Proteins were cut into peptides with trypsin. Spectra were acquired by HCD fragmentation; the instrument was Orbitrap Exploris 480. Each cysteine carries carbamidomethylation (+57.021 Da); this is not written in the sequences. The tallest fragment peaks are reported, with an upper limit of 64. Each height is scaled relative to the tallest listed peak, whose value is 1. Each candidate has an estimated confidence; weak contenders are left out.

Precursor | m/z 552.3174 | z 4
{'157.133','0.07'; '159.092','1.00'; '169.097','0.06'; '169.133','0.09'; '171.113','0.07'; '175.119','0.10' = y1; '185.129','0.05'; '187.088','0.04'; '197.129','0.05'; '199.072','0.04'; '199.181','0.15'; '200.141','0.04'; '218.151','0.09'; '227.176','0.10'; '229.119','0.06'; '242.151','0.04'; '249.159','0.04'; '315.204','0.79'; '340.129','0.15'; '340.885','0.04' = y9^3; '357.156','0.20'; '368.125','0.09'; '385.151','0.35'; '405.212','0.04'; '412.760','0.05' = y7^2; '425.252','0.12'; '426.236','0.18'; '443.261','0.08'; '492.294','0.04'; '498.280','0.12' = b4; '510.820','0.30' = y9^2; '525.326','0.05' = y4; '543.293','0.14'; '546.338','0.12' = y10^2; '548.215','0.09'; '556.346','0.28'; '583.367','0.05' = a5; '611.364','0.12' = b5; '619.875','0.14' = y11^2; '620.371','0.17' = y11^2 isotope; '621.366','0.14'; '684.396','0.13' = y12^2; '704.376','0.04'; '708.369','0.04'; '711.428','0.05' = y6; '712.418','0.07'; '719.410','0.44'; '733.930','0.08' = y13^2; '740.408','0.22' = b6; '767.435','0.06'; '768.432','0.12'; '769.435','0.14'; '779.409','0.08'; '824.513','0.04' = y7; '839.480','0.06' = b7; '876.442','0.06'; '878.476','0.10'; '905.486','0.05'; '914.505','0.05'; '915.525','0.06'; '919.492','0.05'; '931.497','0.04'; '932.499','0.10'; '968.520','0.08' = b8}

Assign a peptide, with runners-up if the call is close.
1) RNINLEVEFAPVISVPRPR (confidence 0.99)

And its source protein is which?
Ig-like domain-containing protein (A0A8R1WMX0), residues 218 to 236; number of other genes with the same peptide: 1.

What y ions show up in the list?
y1, y4, y6, y7, y9, y10, y11, y12 and y13.

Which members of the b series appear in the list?
b4, b5, b6, b7 and b8.

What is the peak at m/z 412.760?
That peak, m/z 412.760, is y7^2: the last 7 residues (ISVPRPR), charge 2+.